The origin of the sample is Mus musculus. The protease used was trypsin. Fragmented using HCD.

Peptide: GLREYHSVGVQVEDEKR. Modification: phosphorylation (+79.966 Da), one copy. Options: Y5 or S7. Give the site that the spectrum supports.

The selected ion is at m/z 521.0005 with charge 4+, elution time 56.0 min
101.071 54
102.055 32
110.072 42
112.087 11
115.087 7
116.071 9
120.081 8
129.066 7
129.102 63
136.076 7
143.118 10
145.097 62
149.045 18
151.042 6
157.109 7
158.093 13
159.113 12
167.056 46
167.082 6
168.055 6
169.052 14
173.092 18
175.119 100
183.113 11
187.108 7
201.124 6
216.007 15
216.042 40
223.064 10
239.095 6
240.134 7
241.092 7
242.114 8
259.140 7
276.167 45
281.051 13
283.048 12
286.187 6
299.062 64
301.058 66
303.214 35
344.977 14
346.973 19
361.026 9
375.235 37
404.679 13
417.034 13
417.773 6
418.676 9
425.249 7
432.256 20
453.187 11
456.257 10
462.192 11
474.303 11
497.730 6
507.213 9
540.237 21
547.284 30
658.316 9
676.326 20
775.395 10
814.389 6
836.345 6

ion(s): b6++ at 418.676 and b6 at 836.345 | fits: Y5 | does not fit: S7. The modification is assigned to Y5: GLREY(+79.97)HSVGVQVEDEKR.

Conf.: 98%
Ion assignments:
175.119 → y1
101.071 → imm Q
110.072 → imm H
216.042 → imm Y(ph)
303.214 → y2
102.055 → imm E
547.284 → y4
540.237 → b9++
432.256 → y3
676.326 → y5
158.093 → y1-NH3
453.187 → b7-H2O++
462.192 → b7++
112.087 → imm R-NH3
143.118 → a2
456.257 → b4
775.395 → y6
418.676 → b6++
658.316 → y5-H2O
259.140 → y6+++
157.109 → y1-H2O
136.076 → imm Y
286.187 → y2-NH3
836.345 → b6